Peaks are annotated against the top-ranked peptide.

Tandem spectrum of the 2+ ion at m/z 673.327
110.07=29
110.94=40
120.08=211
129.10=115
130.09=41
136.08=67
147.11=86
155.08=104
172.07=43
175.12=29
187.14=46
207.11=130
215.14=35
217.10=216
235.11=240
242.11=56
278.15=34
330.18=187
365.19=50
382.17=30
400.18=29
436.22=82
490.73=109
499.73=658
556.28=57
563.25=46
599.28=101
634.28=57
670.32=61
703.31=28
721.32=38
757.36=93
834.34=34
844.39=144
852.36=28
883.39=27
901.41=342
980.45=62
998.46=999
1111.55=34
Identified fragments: 147.11 = y1, 278.15 = y2, 365.19 = y3, 436.22 = y4, 599.28 = y5, 670.32 = y6, 757.36 = y7, 844.39 = y8, 901.41 = y9, 998.46 = y10, 499.73 = y10²⁺, 1111.55 = y11, 556.28 = y11²⁺, 235.11 = b2, 129.10 = y1-H2O, 130.09 = y1-NH3, 883.39 = y9-H2O, 980.45 = y10-H2O, 490.73 = y10-H2O²⁺, 217.10 = b2-H2O, 330.18 = b3-H2O, 207.11 = a2, 155.08 = int(PG), 242.11 = int(PGS), 400.18 = int(PGSSA), 563.25 = int(PGSSAY), 120.08 = immonium F, 136.08 = immonium Y
What it could be:
- FSLPGSSAYASMK	confident
Formula: C60H92N14O19S | Monoisotopic mass: 1344.6384 Da | Cleavages seen: 11 of 12 | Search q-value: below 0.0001 | Residues the ladder does not order: F1-S2

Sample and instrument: Sampled organism(s): Maribacter sp. MAR_2009_72. Sample details: strain: MAR_2009_72 (DSM 29384); material: cells; medium: HaHa_100V with 0.3 g/L casamino acids; treatment: galactose; dose: 2 g/L; time: harvest at OD600 0.25. The proteins had been digested by trypsin. MS2 spectra: HCD, acquired on Q Exactive HF.